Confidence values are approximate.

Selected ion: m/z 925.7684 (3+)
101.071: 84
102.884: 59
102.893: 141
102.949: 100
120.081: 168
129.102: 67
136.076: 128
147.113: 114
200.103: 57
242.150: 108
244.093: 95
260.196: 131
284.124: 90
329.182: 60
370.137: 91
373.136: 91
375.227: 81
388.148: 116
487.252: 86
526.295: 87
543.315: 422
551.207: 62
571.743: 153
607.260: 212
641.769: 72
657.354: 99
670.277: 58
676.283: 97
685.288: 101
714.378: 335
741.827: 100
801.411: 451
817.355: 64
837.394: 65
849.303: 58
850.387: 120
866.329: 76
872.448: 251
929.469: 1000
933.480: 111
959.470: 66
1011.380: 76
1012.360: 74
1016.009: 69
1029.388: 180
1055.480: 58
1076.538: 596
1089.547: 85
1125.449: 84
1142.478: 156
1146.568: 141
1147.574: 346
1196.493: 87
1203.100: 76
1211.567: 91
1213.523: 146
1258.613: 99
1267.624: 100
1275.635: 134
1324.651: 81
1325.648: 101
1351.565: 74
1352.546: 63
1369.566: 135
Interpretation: SGDGAYNNSYLASSLQAFGASGNPADLK
Chance of being right: 0.99
Lower-ranked matches: none
Modified residues: none
Formula: C119H179N33O44
Calculated monoisotopic mass: 2774.2784 Da
Error: +1.8 ppm
Backbone bonds with an ion: 19 of 27
Protein: TonB-dependent receptor (Celly_1047, F0RES1)
Protein positions: 685-712
Species: Cellulophaga lytica
Order taken from the database: S1-D3, G4-A5, N7-S9, S13-L15, P24-A25
Fragment ions:
101.071: 84 "immonium Q"
102.884: 59 "unassigned"
102.893: 141 "unassigned"
102.949: 100 "unassigned"
120.081: 168 "immonium F"
129.102: 67 "y1-H2O+"
136.076: 128 "immonium Y"
147.113: 114 "y1+"
200.103: 57 "internal QA"
242.150: 108 "internal LQ"
244.093: 95 "internal DGA"
260.196: 131 "y2+"
284.124: 90 "internal PAD"
329.182: 60 "y6++"
370.137: 91 "b5-H2O+"
373.136: 91 "unassigned"
375.227: 81 "y3+"
388.148: 116 "b5+"
487.252: 86 "unassigned"
526.295: 87 "unassigned"
543.315: 422 "y5+"
551.207: 62 "b6+"
571.743: 153 "unassigned"
607.260: 212 "unassigned"
641.769: 72 "unassigned"
657.354: 99 "y6+"
670.277: 58 "unassigned"
676.283: 97 "unassigned"
685.288: 101 "unassigned"
714.378: 335 "y7+"
741.827: 100 "unassigned"
801.411: 451 "y8+"
817.355: 64 "unassigned"
837.394: 65 "unassigned"
849.303: 58 "b9-NH3+"
850.387: 120 "unassigned"
866.329: 76 "b9+"
872.448: 251 "y9+"
929.469: 1000 "y10+"
933.480: 111 "unassigned"
959.470: 66 "unassigned"
1011.380: 76 "b10-H2O+"
1012.360: 74 "b10-NH3+"
1016.009: 69 "unassigned"
1029.388: 180 "b10+"
1055.480: 58 "unassigned"
1076.538: 596 "y11+"
1089.547: 85 "unassigned"
1125.449: 84 "b11-NH3+"
1142.478: 156 "b11+"
1146.568: 141 "unassigned"
1147.574: 346 "y12+"
1196.493: 87 "b12-NH3+"
1203.100: 76 "unassigned"
1211.567: 91 "unassigned"
1213.523: 146 "b12+"
1258.613: 99 "y25++"
1267.624: 100 "unassigned"
1275.635: 134 "y13+"
1324.651: 81 "unassigned"
1325.648: 101 "unassigned"
1351.565: 74 "unassigned"
1352.546: 63 "unassigned"
1369.566: 135 "b14-H2O+"

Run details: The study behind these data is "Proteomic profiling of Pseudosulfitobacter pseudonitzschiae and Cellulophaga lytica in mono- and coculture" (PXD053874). Species listed for the study: Cellulophaga lytica and Pseudosulfitobacter pseudonitzschiae. Conditions of this sample: material: cells from agar colonies; medium: RMAR agar (1.2% agar). Digestion protease: trypsin. Tandem mass spectra were obtained on Orbitrap Exploris 480 by means of HCD fragmentation.